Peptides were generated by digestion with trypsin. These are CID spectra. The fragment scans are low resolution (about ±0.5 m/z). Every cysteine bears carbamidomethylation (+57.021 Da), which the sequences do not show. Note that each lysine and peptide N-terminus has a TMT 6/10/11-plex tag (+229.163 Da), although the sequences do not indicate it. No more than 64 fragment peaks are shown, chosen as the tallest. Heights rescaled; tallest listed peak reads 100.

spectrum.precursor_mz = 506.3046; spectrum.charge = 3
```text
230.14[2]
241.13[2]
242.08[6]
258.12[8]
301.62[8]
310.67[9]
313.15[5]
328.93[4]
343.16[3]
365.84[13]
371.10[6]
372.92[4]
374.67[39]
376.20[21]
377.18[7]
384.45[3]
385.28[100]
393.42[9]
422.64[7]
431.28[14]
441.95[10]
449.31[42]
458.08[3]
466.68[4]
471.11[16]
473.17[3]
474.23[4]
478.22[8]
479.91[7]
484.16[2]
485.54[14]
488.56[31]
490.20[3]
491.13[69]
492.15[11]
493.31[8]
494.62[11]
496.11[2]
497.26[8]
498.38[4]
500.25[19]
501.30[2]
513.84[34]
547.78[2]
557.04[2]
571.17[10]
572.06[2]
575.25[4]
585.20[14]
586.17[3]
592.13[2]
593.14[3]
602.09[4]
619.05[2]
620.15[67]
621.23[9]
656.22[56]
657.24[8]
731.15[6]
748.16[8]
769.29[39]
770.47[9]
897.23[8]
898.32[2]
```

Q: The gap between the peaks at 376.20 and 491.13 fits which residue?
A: That is a gap of 114.93, so it matches aspartate (D) (residue mass 115.03).

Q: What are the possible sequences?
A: ELIALQEDK (99%)

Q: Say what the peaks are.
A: y1 at 376.20 | y2 at 491.13 | y3 at 620.15 | y3 2+ at 310.67 | y4 at 748.16 | y4 2+ at 374.67 | y5 2+ at 431.28 | y6 2+ at 466.68 | b3 at 585.20 | b4 at 656.22 | b5 at 769.29 | b5 2+ at 385.28 | b6 2+ at 449.31 | b7 2+ at 513.84 | y2-H2O at 473.17 | p-H2O 3+ at 500.25 | y1 M+1 at 377.18 | y2 M+1 at 492.15 | b3 M+1 at 586.17 | y3 M+1 at 621.23 | b4 M+1 at 657.24 | b5 M+1 at 770.47

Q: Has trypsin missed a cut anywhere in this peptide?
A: It has none.